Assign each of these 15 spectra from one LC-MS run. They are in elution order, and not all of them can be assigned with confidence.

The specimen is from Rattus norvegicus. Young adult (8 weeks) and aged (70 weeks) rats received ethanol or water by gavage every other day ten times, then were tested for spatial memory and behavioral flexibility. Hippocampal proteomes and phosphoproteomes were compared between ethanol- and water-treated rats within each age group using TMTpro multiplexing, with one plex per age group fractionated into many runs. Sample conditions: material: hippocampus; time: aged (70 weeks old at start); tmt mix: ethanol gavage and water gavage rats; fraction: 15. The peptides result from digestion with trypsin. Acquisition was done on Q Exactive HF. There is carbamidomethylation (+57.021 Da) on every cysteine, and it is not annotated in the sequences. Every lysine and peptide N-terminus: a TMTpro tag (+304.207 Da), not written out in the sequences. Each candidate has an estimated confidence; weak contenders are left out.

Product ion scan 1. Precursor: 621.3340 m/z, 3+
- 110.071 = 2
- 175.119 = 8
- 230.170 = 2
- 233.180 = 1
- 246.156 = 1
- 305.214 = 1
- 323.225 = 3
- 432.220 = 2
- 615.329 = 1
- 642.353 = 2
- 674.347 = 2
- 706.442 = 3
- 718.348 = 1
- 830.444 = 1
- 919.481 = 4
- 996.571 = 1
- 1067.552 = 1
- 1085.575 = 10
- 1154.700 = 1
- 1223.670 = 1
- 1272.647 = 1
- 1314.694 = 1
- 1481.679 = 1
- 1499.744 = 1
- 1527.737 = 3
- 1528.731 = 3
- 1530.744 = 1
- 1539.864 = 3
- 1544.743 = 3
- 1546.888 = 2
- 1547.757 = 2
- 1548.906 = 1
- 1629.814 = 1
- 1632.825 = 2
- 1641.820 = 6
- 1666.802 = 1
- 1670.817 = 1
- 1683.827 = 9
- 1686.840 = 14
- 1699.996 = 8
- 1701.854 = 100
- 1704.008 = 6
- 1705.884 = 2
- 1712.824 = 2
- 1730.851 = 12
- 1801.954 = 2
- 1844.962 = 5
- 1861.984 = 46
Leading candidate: NEKGEIEQER + a sodium ion in place of a proton (+21.982 Da) (site open)
Probability: 40%
Ions assigned: 175.119 -> y1; 305.214 -> tag ion; 432.220 -> y3; 615.329 -> precursor-H2O 3+; 642.353 -> b6-H2O 2+; 674.347 -> y5; 1670.817 -> b9-NH3; 1861.984 -> precursor

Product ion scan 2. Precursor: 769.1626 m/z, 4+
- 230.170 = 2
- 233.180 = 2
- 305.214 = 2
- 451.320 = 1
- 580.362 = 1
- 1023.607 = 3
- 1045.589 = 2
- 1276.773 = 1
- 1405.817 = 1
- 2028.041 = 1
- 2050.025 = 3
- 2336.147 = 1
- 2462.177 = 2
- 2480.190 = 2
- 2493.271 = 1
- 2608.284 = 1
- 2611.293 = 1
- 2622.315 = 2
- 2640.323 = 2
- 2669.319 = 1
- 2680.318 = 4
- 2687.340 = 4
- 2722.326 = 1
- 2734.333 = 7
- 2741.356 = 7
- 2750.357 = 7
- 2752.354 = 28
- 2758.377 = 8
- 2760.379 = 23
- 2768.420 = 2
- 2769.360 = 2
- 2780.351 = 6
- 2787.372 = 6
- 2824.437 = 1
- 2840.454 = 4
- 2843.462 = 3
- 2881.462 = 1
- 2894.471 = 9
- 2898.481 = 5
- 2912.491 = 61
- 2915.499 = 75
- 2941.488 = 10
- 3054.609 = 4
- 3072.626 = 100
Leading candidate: not identified

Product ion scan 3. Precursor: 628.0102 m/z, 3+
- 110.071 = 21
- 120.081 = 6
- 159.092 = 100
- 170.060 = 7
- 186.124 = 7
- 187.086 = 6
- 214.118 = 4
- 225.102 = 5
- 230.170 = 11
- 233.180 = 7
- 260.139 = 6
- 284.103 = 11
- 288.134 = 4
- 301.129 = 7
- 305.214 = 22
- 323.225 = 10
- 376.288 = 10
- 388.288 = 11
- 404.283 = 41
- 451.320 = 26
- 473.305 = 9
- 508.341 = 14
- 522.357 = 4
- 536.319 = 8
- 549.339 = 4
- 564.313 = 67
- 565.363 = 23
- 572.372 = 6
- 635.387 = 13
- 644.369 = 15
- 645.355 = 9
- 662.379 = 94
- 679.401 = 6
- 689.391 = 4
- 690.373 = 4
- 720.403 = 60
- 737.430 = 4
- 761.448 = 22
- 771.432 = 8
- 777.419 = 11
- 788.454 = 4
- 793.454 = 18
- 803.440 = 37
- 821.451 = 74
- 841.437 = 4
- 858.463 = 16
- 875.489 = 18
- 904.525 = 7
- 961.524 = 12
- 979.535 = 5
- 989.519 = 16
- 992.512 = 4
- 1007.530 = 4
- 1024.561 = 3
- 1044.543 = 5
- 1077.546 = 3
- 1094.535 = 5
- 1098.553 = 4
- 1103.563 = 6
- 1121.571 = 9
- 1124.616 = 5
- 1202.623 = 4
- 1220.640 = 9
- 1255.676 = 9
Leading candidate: VCVGTWNVN[Ammonia-loss]GGK
Probability: 75%
Ions assigned: 159.092 -> Imm-W; 186.124 -> int(NV-CO); 214.118 -> int(NV); 260.139 -> int(TW-CO); 288.134 -> int(TW); 301.129 -> int(WN); 305.214 -> tag ion; 376.288 -> a1; 404.283 -> b1; 451.320 -> y1; 508.341 -> y2; 536.319 -> a2; 564.313 -> b2; 565.363 -> y3; 635.387 -> a3; 644.369 -> y4-H2O; 645.355 -> y4-NH3; 662.379 -> y4; 720.403 -> b4; 761.448 -> y5; 793.454 -> a5; 803.440 -> b5-H2O; 821.451 -> b5; 858.463 -> y6-NH3; 875.489 -> y6; 979.535 -> a6; 989.519 -> b6-H2O; 1007.530 -> b6; 1044.543 -> y7-NH3; 1103.563 -> b7-H2O; 1121.571 -> b7; 1202.623 -> b8-H2O; 1220.640 -> b8

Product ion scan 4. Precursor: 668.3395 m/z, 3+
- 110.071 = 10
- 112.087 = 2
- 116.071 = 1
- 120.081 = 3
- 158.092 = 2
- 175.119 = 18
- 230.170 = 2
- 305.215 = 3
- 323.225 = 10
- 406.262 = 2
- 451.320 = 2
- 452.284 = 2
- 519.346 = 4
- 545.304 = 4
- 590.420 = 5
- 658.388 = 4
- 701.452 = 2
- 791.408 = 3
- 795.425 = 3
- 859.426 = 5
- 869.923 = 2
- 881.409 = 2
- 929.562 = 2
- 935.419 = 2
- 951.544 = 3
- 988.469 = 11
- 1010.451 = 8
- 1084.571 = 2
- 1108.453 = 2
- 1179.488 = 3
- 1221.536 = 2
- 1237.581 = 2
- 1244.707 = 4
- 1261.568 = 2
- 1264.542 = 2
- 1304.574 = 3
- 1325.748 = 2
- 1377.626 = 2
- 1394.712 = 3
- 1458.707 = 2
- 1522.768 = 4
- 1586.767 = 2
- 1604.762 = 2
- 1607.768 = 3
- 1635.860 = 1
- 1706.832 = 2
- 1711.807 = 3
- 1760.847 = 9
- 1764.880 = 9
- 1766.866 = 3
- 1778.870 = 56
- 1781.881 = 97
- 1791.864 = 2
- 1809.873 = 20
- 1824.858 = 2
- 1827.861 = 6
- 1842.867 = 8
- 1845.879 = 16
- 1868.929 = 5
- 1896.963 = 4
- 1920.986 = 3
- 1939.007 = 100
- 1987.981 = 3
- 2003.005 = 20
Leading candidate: TLVM[Oxidation]LDEQGEQLER with a sodium ion in place of a proton (+21.982 Da); the site is not settled
Probability: 40%
Ions assigned: 112.087 -> Imm-R-NH3; 158.092 -> y1-NH3; 175.119 -> y1; 305.215 -> tag ion; 406.262 -> b1; 519.346 -> b2; 545.304 -> y4; 590.420 -> a3; 701.452 -> b4-CH4SO; 859.426 -> y7; 951.544 -> b6-CH4SO; 988.469 -> y8; 1108.453 -> y9-NH3; 1221.536 -> y10-NH3; 1394.712 -> b10-CH4SO; 1458.707 -> b10; 1522.768 -> b11-CH4SO; 1586.767 -> b11; 1635.860 -> b12-CH4SO; 2003.005 -> precursor

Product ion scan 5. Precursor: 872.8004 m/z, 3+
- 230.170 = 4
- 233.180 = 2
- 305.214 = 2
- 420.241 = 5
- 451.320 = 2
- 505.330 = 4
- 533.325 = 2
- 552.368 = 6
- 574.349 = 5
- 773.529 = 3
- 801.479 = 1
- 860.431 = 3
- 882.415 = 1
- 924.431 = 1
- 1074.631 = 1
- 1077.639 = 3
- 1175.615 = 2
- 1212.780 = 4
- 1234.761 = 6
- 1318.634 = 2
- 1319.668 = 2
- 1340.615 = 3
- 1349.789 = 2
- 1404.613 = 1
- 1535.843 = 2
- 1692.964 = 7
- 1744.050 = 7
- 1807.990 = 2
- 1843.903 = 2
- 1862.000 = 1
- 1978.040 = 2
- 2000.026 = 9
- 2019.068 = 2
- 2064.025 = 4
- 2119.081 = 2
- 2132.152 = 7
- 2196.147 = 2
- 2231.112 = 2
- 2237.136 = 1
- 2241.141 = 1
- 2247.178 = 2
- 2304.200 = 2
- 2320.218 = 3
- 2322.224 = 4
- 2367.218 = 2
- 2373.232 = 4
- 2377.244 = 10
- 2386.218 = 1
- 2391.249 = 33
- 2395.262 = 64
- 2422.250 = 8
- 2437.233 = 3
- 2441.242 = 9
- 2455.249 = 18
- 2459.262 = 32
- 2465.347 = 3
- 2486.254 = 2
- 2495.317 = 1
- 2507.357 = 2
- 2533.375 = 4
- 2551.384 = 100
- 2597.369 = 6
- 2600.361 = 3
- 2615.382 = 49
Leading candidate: DIM[Oxidation]EDTIEDKLDTK with a sodium ion in place of a proton (+21.982 Da); the site is not settled
Probability: 40%
Ions assigned: 305.214 -> tag ion; 420.241 -> b1; 451.320 -> y1; 505.330 -> a2; 533.325 -> b2; 552.368 -> y2; 860.431 -> b5-CH4SO; 924.431 -> b5; 1234.761 -> y5; 1318.634 -> b9-CH4SO; 1349.789 -> y6; 1692.964 -> y9; 1807.990 -> y10

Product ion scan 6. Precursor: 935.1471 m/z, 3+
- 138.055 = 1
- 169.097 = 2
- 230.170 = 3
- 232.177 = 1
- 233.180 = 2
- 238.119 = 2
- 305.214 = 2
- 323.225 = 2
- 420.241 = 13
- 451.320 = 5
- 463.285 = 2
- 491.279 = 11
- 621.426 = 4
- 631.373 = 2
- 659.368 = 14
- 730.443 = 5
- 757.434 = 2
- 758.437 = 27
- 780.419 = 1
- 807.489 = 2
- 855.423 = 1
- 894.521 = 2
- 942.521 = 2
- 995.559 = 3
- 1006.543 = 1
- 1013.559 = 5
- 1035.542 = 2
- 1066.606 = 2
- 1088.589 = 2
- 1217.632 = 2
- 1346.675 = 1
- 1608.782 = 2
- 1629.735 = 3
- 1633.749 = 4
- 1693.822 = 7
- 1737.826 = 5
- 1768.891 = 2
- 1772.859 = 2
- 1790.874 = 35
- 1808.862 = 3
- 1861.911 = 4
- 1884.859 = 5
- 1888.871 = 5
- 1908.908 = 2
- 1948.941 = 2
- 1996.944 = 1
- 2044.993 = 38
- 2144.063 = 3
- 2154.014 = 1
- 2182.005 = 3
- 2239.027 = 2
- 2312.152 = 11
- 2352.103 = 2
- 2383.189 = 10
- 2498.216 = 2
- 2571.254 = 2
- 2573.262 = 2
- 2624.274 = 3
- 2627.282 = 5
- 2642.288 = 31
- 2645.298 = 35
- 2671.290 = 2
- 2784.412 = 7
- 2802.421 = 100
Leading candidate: DAPAVPSAPPSYEEATSGEGLK + a sodium ion in place of a proton (+21.982 Da) (site open)
Probability: 90%
Ions assigned: 305.214 -> tag ion; 420.241 -> b1; 451.320 -> y1; 463.285 -> a2; 491.279 -> b2; 621.426 -> y3; 631.373 -> a4; 659.368 -> b4; 730.443 -> a5; 758.437 -> b5; 807.489 -> y5; 894.521 -> y6; 942.521 -> b7; 1013.559 -> b8; 1066.606 -> y8; 1346.675 -> y10; 1608.782 -> b13; 1693.822 -> y13; 1737.826 -> b14; 1772.859 -> y14-H2O; 1790.874 -> y14; 1808.862 -> b15; 1861.911 -> y15; 1948.941 -> y16; 1996.944 -> b17

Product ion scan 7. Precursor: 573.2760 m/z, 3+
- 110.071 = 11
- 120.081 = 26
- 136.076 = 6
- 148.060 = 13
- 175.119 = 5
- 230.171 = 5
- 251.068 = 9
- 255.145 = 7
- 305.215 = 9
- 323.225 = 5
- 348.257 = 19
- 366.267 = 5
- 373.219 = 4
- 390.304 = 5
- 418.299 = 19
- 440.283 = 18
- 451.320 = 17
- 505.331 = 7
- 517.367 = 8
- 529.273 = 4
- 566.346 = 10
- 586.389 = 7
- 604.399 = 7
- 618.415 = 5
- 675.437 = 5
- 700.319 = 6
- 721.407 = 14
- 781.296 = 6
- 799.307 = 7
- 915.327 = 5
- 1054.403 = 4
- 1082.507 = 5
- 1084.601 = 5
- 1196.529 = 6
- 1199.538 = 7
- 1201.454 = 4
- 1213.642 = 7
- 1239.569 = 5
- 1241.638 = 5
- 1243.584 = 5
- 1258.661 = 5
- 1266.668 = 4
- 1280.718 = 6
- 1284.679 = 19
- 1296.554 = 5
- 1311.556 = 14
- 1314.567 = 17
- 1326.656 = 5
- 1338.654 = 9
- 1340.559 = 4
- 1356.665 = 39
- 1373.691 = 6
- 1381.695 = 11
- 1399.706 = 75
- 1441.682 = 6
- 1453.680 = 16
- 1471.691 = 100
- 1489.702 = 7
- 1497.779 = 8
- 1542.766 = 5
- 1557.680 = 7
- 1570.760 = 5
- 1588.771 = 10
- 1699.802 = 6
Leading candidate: IVSAQSLAEDDVE and a calcium ion in place of two protons (+37.947 Da), position not fixed by the fragments
Probability: 90%
Ions assigned: 148.060 -> y1; 305.215 -> tag ion; 390.304 -> a1; 418.299 -> b1; 517.367 -> b2; 586.389 -> b3-H2O; 604.399 -> b3; 675.437 -> b4; 915.327 -> y8; 1201.454 -> y11; 1213.642 -> a9; 1241.638 -> b9; 1338.654 -> b10-H2O; 1356.665 -> b10; 1453.680 -> b11-H2O; 1471.691 -> b11; 1542.766 -> a12; 1570.760 -> b12

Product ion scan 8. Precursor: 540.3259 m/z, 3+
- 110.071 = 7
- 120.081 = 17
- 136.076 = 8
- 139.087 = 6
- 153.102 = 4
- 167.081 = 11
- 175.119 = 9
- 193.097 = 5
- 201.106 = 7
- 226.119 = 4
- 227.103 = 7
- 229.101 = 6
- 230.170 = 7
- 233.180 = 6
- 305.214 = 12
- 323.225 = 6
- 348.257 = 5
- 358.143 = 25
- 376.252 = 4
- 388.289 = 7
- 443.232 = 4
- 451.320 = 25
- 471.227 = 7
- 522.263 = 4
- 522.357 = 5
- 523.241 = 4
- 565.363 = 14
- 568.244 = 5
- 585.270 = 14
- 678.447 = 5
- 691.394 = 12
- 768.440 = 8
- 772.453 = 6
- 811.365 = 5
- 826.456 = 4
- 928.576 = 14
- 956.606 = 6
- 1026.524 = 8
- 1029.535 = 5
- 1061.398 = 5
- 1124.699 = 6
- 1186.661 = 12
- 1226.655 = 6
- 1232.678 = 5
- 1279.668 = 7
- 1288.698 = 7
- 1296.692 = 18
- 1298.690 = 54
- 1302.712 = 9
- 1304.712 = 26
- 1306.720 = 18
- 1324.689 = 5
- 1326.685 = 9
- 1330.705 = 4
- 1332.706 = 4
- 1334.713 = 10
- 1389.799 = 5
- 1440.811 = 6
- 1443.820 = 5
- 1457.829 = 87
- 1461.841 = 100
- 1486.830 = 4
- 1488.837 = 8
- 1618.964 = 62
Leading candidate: not identified

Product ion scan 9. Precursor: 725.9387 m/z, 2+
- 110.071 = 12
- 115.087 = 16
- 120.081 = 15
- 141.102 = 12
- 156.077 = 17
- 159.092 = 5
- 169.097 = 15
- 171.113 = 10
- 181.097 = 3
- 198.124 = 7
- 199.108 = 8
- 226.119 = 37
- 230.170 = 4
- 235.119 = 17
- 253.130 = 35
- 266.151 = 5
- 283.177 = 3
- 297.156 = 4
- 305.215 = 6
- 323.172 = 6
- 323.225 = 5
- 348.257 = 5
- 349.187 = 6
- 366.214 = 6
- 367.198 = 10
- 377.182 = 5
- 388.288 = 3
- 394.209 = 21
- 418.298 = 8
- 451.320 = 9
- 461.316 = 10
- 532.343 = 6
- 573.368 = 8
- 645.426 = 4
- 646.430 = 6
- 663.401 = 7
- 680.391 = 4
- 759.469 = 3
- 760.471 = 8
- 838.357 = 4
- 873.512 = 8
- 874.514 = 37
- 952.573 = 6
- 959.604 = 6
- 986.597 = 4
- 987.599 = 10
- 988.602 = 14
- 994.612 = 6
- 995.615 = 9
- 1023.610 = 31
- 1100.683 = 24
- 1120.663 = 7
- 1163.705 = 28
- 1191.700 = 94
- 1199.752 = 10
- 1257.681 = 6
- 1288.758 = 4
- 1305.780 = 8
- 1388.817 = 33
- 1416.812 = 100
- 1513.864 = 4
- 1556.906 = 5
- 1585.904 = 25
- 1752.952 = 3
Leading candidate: LGGINNILVPH
Probability: 85%
Ions assigned: 110.071 -> Imm-H; 156.077 -> y1; 235.119 -> y2-H2O; 253.130 -> y2; 305.215 -> tag ion; 418.298 -> b1; 532.343 -> b3; 645.426 -> b4; 759.469 -> b5; 873.512 -> b6; 986.597 -> b7

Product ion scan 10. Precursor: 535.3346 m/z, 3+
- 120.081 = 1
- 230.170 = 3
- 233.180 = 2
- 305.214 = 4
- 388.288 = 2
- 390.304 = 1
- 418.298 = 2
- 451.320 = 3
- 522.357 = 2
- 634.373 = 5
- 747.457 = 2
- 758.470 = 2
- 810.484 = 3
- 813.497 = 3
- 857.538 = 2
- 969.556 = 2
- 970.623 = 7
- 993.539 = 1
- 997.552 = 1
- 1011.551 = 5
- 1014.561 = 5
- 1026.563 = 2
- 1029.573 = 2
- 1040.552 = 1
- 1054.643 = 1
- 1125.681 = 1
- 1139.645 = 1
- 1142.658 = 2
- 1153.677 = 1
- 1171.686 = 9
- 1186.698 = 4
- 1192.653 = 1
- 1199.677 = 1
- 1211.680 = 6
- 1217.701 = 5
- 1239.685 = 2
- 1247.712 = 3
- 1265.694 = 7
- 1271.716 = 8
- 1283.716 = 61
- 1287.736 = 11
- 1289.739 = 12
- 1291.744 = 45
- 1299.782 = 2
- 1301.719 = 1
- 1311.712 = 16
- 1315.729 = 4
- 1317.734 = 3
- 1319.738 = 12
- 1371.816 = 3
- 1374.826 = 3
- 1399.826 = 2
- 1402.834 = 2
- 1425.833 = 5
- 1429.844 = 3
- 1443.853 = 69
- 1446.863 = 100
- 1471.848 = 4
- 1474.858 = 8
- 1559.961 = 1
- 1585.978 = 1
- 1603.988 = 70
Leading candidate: unassigned

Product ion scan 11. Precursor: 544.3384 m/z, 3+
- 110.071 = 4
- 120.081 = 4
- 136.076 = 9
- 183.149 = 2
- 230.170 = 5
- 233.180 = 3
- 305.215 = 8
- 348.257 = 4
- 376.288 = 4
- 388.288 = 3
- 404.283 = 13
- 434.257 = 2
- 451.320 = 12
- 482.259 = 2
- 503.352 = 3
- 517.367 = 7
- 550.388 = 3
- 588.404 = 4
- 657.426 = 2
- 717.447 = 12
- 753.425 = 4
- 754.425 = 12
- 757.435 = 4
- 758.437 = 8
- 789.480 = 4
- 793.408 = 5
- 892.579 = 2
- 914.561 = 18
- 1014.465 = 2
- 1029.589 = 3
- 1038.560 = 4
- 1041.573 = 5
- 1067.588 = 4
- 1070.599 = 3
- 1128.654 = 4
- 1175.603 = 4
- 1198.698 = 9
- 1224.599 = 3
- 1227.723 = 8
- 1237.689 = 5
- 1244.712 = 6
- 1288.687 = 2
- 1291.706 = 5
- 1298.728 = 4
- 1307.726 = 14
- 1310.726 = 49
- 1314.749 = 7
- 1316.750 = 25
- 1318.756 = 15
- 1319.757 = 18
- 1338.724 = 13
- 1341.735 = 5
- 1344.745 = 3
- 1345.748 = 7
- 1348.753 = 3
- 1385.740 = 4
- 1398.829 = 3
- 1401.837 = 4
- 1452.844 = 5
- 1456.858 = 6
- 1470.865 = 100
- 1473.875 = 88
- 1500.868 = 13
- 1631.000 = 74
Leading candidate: VVVDALSGLK with a sodium ion in place of a proton (+21.982 Da); the site is not settled
Probability: 40%
Ions assigned: 305.215 -> tag ion; 376.288 -> a1; 404.283 -> b1; 451.320 -> y1; 503.352 -> b2; 892.579 -> y6; 1029.589 -> y7; 1128.654 -> y8; 1227.723 -> y9; 1631.000 -> precursor

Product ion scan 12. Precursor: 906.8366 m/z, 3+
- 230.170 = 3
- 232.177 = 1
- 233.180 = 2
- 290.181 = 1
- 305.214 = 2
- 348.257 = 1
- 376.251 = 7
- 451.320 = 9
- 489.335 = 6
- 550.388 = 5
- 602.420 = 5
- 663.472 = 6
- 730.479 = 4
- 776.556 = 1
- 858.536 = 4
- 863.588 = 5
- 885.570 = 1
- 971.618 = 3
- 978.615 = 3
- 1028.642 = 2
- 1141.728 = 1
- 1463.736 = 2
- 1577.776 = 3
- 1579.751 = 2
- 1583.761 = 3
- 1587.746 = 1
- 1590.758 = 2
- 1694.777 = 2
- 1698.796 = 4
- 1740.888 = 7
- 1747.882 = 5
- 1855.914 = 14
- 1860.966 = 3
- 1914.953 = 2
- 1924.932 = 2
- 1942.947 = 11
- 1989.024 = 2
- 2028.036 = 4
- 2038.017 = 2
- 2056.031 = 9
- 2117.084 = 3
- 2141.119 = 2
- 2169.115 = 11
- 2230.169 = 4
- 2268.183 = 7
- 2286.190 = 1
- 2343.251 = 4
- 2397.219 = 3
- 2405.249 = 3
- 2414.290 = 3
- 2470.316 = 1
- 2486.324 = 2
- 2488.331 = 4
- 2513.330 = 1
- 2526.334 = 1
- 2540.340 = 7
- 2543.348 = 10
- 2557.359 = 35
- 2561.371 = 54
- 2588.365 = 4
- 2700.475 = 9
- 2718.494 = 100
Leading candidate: AILQQLGLNSTCDDSILVK plus a sodium ion in place of a proton (+21.982 Da), site not determined
Probability: 90%
Ions assigned: 305.214 -> tag ion; 348.257 -> a1; 376.251 -> b1; 451.320 -> y1; 489.335 -> b2; 550.388 -> y2; 602.420 -> b3; 663.472 -> y3; 730.479 -> b4; 776.556 -> y4; 858.536 -> b5; 863.588 -> y5; 971.618 -> b6; 978.615 -> y6; 1028.642 -> b7; 1141.728 -> b8; 1463.736 -> y10; 1577.776 -> y11; 1740.888 -> b13; 1747.882 -> y13; 1855.914 -> b14; 1860.966 -> y14; 1914.953 -> a15; 1924.932 -> b15-H2O; 1942.947 -> b15; 1989.024 -> y15; 2028.036 -> a16; 2038.017 -> b16-H2O; 2056.031 -> b16; 2117.084 -> y16; 2141.119 -> a17; 2169.115 -> b17; 2230.169 -> y17; 2268.183 -> b18; 2343.251 -> y18; 2718.494 -> precursor

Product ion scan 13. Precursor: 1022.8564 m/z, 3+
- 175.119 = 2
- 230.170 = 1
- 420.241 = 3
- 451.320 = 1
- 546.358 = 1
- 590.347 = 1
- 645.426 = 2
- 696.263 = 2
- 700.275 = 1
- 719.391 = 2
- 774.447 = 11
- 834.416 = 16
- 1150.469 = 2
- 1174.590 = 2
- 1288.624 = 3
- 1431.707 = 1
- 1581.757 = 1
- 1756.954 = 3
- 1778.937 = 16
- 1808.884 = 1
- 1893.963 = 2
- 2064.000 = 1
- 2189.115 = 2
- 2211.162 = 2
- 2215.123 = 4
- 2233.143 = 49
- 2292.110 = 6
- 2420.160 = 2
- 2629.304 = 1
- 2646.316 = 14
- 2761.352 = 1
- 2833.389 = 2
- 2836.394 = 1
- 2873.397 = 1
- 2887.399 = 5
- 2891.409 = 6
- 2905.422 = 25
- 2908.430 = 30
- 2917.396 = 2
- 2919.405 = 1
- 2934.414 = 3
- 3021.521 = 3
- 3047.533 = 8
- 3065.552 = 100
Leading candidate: DGLEDPLEDTGLVQQQLDQLSTIGR and a sodium ion in place of a proton (+21.982 Da), position not fixed by the fragments
Probability: 40%
Ions assigned: 175.119 -> y1; 420.241 -> b1; 590.347 -> b3; 719.391 -> b4; 774.447 -> y7; 834.416 -> b5; 1174.590 -> y21 2+; 1581.757 -> b12; 1756.954 -> y16; 1808.884 -> b14; 1893.963 -> y17; 2215.123 -> y20-H2O; 2233.143 -> y20; 2629.304 -> y24-H2O

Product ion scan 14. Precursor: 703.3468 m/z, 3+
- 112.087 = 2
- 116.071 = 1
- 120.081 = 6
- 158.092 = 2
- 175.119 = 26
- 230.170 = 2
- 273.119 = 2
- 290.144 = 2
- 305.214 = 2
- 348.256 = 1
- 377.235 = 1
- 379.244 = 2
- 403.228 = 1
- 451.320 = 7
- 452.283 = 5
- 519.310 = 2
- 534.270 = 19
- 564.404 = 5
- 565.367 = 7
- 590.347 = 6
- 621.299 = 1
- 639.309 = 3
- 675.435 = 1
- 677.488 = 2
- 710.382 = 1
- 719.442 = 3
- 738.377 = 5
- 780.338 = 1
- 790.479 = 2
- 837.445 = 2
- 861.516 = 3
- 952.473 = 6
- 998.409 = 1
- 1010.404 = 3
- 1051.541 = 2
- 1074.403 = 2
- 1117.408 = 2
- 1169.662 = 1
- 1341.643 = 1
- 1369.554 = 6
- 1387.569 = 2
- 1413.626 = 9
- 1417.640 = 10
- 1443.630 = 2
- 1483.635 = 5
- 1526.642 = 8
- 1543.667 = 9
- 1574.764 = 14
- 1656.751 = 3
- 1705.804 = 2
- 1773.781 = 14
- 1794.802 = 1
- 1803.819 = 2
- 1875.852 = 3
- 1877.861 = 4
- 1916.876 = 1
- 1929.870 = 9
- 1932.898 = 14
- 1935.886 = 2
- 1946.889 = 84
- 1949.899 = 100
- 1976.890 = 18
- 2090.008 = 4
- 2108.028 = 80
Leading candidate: not identified

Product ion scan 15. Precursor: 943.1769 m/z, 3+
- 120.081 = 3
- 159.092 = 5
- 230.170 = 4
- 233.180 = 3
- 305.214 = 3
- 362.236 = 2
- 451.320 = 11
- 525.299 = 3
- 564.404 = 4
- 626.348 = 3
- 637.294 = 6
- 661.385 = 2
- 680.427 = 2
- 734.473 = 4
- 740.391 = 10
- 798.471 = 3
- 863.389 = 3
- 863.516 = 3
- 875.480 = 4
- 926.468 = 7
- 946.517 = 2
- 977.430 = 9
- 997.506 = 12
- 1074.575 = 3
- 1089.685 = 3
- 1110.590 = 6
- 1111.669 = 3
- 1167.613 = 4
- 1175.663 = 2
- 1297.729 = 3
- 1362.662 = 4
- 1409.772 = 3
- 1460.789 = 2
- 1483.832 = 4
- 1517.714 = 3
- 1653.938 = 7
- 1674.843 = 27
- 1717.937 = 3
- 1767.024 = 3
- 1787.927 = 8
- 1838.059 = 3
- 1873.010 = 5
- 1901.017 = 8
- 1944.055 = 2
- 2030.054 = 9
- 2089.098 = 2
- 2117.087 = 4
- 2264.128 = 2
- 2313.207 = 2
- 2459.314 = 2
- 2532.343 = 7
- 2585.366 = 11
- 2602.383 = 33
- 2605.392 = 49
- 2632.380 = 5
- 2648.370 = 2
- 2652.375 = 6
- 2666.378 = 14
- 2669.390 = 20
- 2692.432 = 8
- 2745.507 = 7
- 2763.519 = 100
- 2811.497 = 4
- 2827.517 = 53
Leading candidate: GYTNWAIGLSVADLIESM[Oxidation]LK with a sodium ion in place of a proton (+21.982 Da) (unlocalised)
Probability: 90%
Ions assigned: 159.092 -> Imm-W; 305.214 -> tag ion; 362.236 -> b1; 451.320 -> y1; 525.299 -> b2; 564.404 -> y2; 626.348 -> b3; 734.473 -> y4-CH4SO; 740.391 -> b4; 798.471 -> y4; 863.516 -> y5-CH4SO; 926.468 -> b5; 997.506 -> b6; 1089.685 -> y7-CH4SO; 1110.590 -> b7; 1167.613 -> b8; 1297.729 -> y9-CH4SO; 1460.789 -> y10; 1483.832 -> y11-CH4SO; 1653.938 -> y13-CH4SO; 1674.843 -> b13; 1717.937 -> y13; 1767.024 -> y14-CH4SO; 1787.927 -> b14; 1838.059 -> y15-CH4SO; 1873.010 -> a15; 1901.017 -> b15; 2030.054 -> b16; 2089.098 -> a17; 2117.087 -> b17; 2264.128 -> b18; 2313.207 -> b19-CH4SO; 2827.517 -> precursor